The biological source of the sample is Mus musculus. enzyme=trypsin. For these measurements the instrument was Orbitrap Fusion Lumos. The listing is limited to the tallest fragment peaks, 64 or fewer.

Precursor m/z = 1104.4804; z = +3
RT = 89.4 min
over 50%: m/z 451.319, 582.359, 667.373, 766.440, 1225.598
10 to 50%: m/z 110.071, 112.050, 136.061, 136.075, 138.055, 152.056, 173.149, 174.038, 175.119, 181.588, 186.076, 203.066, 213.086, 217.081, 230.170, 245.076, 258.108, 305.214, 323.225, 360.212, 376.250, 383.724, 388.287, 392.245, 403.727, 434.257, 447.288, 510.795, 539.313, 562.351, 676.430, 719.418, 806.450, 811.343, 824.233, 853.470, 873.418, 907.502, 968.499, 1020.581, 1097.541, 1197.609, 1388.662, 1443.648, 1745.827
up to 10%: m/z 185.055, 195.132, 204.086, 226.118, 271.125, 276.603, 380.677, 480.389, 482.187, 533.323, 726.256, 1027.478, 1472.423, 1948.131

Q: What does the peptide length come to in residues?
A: A total of 22 residues.

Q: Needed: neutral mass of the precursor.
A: Evaluating 3 × (m/z − 1.00728) gives 3310.419 Da.

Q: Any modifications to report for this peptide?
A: Reportable modification: yes; a TMTpro tag on the N-terminus, phosphorylation on Y9, phosphorylation on T13 and a TMTpro tag on K22.

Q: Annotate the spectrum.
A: 451.319 is y1 +K(tmtpro), 582.359 is y2 +M, 719.418 is y3 +H, 360.212 is y3²⁺, 806.450 is y4 +S, 403.727 is y4²⁺, 907.502 is y5 +T, 1020.581 is y6 +L, 510.795 is y6²⁺, 392.245 is b1 +(tmtpro)-S, 539.313 is b2 +F, 667.373 is b3 +Q, 766.440 is b4 +V, 853.470 is b5 +S, 968.499 is b6 +D, 1097.541 is b7 +E, 1225.598 is b8 +Q, 1745.827 is y13-H3PO4, 873.418 is y13-H3PO4²⁺, 1197.609 is a8, 185.055 is int(SD-H2O), 203.066 is int(SD), 213.086 is int(PD), 217.081 is int(DE-CO), 245.076 is int(DE), 258.108 is int(EQ), 110.071 is immonium H, 136.075 is immonium Y, 305.214 is intact tag

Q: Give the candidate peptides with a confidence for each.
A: (tmtpro)-SFQVSDEQY(ph)PDAT(ph)DEDLTSHMK(tmtpro)
Confidence in the match: 99%
Lower-ranked matches: -